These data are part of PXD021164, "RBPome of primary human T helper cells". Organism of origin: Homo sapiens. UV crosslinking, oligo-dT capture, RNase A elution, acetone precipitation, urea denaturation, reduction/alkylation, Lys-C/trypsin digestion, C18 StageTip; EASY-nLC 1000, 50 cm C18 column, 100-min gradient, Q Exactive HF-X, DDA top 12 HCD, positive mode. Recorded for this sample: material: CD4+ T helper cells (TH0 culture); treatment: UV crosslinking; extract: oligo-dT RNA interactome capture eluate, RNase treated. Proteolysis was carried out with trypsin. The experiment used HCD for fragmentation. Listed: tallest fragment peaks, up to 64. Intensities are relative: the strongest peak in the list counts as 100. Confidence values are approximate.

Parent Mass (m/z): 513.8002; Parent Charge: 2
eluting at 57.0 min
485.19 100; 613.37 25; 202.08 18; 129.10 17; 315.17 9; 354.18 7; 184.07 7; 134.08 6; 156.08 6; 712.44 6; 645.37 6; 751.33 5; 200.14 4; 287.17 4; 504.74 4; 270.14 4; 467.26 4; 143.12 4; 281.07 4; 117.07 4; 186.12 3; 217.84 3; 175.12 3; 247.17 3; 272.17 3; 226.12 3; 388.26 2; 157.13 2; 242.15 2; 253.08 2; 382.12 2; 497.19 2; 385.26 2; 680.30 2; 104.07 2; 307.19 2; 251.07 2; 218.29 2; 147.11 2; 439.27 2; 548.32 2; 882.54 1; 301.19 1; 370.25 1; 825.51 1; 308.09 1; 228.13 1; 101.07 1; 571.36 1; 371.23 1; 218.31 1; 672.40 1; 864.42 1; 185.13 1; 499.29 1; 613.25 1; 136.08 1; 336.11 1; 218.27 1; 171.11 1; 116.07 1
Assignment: [Carbamidomethyl]-SGLVPQQIK (0.90)
PTMs: carbamidomethylation on the N-terminus
Monoisotopic mass: 1025.5869 Da
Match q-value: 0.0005
Species: Homo sapiens
Observed mass: 1025.586 Da
Annotated peaks:
101.07  imm. Q
117.07  a1
129.10  y1-18
147.11  y1
184.07  b2-18
202.08  b2
287.17  a3
307.19  y5^2
315.17  b3
354.18  int(PQQ)
370.25  y3-18
371.23  y3-17
388.26  y3
467.26  int(PQQI)
499.29  y4-17
613.37  y5
712.44  y6
825.51  y7
882.54  y8